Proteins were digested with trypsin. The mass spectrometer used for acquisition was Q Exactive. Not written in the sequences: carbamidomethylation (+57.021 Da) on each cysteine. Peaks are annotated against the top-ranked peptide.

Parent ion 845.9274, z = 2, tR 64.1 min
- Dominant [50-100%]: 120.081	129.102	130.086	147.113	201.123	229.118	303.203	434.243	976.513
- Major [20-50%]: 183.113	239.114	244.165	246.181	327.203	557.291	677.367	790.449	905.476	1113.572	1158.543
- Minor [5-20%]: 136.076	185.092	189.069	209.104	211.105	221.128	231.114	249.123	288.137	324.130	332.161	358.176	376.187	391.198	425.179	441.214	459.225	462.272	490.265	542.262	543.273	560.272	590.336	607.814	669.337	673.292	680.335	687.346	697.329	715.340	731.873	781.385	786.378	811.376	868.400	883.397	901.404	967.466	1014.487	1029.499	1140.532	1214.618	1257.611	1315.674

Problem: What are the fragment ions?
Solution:
147.113 y1 +K
246.181 y2 +V
303.203 y3 +G
434.243 y4 +M
590.336 y6 +GV
677.367 y7 +S
790.449 y8 +L
905.476 y9 +D
976.513 y10 +A
1113.572 y11 +H
557.291 y11^2
1214.618 y12 +T
607.814 y12^2
1315.674 y13 +T
731.873 y14^2 +F
229.118 b2 +EV
376.187 b3 +F
715.340 b6 +TTH
786.378 b7 +A
901.404 b8 +D
1014.487 b9 +L
1158.543 b11 +SG
1257.611 b12 +V
129.102 y1-H2O
130.086 y1-NH3
211.105 b2-H2O
358.176 b3-H2O
459.225 b4-H2O
560.272 b5-H2O
697.329 b6-H2O
883.397 b8-H2O
542.262 b10-H2O^2
1140.532 b11-H2O
201.123 a2
687.346 a6
189.069 int MG
209.104 int HA
221.128 int FT-CO
231.114 int VM
239.114 int TH
249.123 int FT
288.137 int GVM
324.130 int HAD
425.179 int THAD
120.081 Imm-F

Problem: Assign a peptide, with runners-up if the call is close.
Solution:
* EVFTTHADLSGVMGVK | near certain, 99%

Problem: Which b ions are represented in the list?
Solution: b2, b3, b6, b7, b8, b9, b11 and b12.

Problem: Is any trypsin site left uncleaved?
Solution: There are none.

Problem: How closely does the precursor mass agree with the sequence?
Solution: The calculated m/z is 845.9271, so the error is +0.4 ppm.

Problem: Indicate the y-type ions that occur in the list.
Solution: y1, y2, y3, y4, y6, y7, y8, y9, y10, y11, y12, y13 and y14.